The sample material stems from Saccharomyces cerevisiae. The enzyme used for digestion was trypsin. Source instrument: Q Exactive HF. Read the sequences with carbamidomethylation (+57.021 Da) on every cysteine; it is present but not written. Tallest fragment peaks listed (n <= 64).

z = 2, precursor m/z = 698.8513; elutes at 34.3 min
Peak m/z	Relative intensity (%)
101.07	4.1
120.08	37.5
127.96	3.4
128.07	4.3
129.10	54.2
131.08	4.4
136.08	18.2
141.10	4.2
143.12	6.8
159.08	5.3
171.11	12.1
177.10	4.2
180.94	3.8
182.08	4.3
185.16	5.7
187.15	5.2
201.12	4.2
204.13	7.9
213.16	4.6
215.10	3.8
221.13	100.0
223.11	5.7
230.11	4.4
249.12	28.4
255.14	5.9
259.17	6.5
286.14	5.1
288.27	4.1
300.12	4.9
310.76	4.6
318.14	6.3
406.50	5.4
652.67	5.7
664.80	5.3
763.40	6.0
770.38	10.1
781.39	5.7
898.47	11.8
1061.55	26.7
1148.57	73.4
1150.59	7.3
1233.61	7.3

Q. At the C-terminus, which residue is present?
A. Tyrosine (Y).

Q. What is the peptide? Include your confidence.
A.
1. TFSYKRPSTFY (very strong)

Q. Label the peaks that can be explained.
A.
ion	m/z
a(2)	221.13
y(9)	1148.57
imm F	120.08
b(2)	249.12
y(8)	1061.55
imm Y	136.08
y(7)	898.47
y(6)	770.38
b(3)-H2O	318.14
int(PST)	286.14
y(1)	182.08

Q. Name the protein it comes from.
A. Large ribosomal subunit protein eL20A (RPL20A, P0CX23), residues 162 to 172.

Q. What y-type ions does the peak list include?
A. y1, y6, y7, y8 and y9.